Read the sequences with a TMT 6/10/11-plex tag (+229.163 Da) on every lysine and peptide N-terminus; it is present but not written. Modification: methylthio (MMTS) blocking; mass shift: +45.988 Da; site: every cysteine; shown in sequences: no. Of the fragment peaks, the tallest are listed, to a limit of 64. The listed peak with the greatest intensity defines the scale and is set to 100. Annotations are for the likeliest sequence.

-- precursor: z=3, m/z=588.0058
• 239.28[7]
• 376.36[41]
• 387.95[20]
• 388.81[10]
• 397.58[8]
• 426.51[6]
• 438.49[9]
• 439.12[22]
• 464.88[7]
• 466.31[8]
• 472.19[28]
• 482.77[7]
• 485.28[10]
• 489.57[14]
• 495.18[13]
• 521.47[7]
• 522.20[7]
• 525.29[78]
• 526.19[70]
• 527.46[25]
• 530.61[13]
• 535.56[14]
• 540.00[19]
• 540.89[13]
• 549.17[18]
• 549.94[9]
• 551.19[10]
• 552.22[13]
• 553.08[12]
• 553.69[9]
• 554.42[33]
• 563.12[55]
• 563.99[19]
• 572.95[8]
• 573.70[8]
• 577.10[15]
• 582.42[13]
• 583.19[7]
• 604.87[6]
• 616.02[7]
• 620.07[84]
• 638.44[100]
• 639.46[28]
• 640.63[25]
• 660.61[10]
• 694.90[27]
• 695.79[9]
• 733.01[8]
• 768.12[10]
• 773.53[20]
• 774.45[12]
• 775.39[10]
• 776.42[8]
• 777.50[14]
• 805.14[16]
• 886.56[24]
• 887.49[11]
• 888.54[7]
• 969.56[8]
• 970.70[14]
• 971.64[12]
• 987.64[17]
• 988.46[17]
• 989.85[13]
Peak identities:
  376.36 y1
  525.29 y2
  638.44 y3
  439.12 y5 2+
  773.53 b5
  886.56 b6
  987.64 b7
  563.12 b8 2+
  639.46 y3 13C
  774.45 b5 13C
  887.49 b6 13C
Best match: LTSELITHICK - 0.99
Theoretical neutral mass: 1760.9934 Da
Share of listed intensity explained: 34%
Backbone bonds with an ion: 6 of 10
Source protein: Interferon-induced GTP-binding protein Mx1 (MX1, P20591)
Position in protein: 327-337
Taxon: Homo sapiens
Measured neutral mass: 1760.996 Da

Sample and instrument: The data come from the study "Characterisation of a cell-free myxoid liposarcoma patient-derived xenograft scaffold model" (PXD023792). Species of origin: Homo sapiens. The study builds a cell-free 3D model of myxoid liposarcoma by decellularising patient-derived xenograft tumours grown in nude mice. Mass spectrometry characterised the protein composition of the scaffolds (four replicates), which were then repopulated with sarcoma cells with or without FUS::DDIT3 expression and studied by RNA sequencing. Protease: trypsin. Mass spectrometer: Orbitrap Fusion. Fragmentation method: CID. Low-resolution MS/MS; allow 0.5 m/z on fragment masses.